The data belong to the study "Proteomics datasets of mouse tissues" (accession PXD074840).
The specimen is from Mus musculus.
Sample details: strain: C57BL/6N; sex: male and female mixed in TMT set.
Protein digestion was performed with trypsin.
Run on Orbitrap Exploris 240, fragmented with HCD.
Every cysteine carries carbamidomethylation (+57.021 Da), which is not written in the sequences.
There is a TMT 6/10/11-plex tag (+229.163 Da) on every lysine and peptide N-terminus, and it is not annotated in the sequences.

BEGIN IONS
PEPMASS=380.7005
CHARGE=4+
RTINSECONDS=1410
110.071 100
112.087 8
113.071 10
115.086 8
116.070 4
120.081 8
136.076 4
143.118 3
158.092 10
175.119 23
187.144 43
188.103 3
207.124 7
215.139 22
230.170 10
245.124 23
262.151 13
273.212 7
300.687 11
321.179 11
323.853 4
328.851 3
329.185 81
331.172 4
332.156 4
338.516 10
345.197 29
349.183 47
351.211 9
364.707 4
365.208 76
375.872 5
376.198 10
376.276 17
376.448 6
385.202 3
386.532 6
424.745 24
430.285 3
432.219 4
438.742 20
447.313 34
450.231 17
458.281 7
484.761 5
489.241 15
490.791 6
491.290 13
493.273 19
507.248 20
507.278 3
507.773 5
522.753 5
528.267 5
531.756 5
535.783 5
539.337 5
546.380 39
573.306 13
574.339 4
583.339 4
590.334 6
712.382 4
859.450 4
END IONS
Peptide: DLDRFHGTSSR (99%)
Mass error: -0.9 ppm; Explained intensity: 53%; Backbone bonds with an ion: 10 of 10; Protein: Carbamoyl-phosphate synthase [ammonia], mitochondrial (Cps1, Q8C196); Protein positions: 777-787; Measured neutral mass: 1518.773 Da
Fragment ions: [(110.07, "Imm-H"), (112.09, "Imm-R-17"), (120.08, "Imm-F"), (158.09, "y1-17"), (175.12, "y1"), (230.17, "intact tag"), (245.12, "y2-17"), (262.15, "y2"), (331.17, "y3-18"), (332.16, "y3-17"), (338.52, "b6(3+)"), (345.20, "b1"), (349.18, "y3"), (365.21, "b4(2+)"), (376.20, "parent-18(4+)"), (376.45, "parent-17(4+)"), (430.29, "a2"), (432.22, "y4-18"), (438.74, "b5(2+)"), (450.23, "y4"), (458.28, "b2"), (489.24, "y5-18"), (507.25, "y5"), (522.75, "y9-18(2+)"), (531.76, "y9(2+)"), (535.78, "b7(2+)"), (573.31, "b3"), (712.38, "b4-17"), (859.45, "b5-17")]